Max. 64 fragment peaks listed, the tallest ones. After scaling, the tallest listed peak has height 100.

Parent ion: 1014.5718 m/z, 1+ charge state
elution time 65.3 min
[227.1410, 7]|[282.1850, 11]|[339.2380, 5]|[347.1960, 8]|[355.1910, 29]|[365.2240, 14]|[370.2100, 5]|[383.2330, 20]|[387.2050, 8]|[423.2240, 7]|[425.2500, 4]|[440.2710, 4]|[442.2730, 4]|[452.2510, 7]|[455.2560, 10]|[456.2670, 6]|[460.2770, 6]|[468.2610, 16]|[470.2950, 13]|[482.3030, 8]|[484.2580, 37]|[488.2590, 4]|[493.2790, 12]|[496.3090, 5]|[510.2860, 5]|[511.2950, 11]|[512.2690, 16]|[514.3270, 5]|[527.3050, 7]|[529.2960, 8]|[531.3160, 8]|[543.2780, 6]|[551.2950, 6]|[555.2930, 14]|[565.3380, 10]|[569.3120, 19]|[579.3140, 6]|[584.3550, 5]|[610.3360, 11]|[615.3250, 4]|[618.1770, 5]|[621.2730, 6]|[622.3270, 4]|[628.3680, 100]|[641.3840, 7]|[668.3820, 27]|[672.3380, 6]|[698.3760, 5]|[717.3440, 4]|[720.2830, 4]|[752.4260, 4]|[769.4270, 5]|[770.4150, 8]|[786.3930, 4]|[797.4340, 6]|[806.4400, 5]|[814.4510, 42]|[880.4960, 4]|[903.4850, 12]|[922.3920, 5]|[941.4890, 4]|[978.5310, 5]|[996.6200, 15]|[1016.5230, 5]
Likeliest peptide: SIWPALTQV - secure, 99%
Modifications: none
Chemical formula: C48H75N11O13
Calculated mass: 1013.5546 Da
Explained intensity: 49%
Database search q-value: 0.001
From protein: Zinc finger BED domain-containing protein 6 (ZBED6, P86452)
Location: 893-901
Assignments: 282.1850 (internal-PAL), 347.1960 (y3), 383.2330 (internal-PALT), 387.2050 (b3), 442.2730 (y4-H2O), 456.2670 (a4), 460.2770 (y4), 468.2610 (internal-IWPA), 484.2580 (b4), 511.2950 (internal-PALTQ), 527.3050 (a5), 531.3160 (y5), 555.2930 (b5), 628.3680 (y6), 668.3820 (b6), 769.4270 (b7), 797.4340 (y7-NH3), 814.4510 (y7)

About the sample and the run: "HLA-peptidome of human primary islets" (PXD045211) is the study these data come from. The sample was taken from Homo sapiens. Experimental condition: material: pancreatic islets; clinical group: non-diabetic donor; treatment: none (untreated); extract: HLA class I-bound peptides (W6/32 immunoprecipitation). There was no protease digestion in this experiment. Source instrument: timsTOF SCP.